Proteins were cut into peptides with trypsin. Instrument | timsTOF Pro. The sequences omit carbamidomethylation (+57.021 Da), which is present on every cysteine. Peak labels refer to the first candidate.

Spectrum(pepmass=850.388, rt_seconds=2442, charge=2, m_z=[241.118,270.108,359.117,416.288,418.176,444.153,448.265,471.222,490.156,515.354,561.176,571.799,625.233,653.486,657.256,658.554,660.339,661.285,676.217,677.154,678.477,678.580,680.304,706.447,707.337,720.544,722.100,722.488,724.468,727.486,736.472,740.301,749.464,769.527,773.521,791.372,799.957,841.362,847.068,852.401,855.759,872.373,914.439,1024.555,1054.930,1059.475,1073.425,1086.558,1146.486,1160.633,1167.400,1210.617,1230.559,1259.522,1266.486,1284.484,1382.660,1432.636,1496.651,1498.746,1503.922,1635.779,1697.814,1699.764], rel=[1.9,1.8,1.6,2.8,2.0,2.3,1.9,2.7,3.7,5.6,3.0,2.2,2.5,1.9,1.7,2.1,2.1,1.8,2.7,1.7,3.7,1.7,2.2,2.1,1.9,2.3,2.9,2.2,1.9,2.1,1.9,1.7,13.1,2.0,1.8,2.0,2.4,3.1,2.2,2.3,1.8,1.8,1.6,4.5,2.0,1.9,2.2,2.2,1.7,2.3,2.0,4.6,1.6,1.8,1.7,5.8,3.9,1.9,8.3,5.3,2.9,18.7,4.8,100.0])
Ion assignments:
- 416.288: y_4
- 515.354: y_5
- 749.464: y_7
- 1024.555: y_9
- 1210.617: y_11
- 1382.660: y_13
- 490.156: b_5
- 676.217: b_7
- 1284.484: b_12
- 1496.651: b_14
- 1167.400: b_11-H2O
- 1266.486: b_12-H2O
- 1432.636: b_14-CH4SO
- 740.301: b_14-NH3 2+
- 1699.764: precursor
- 359.117: internal GDAD
Suggested sequence: YN[-17.0265]GGDADM[+15.9949]QPHVLVGK
Assignment confidence: 40%
Runners-up: something else 60%
Precursor neutral mass: 1698.761 Da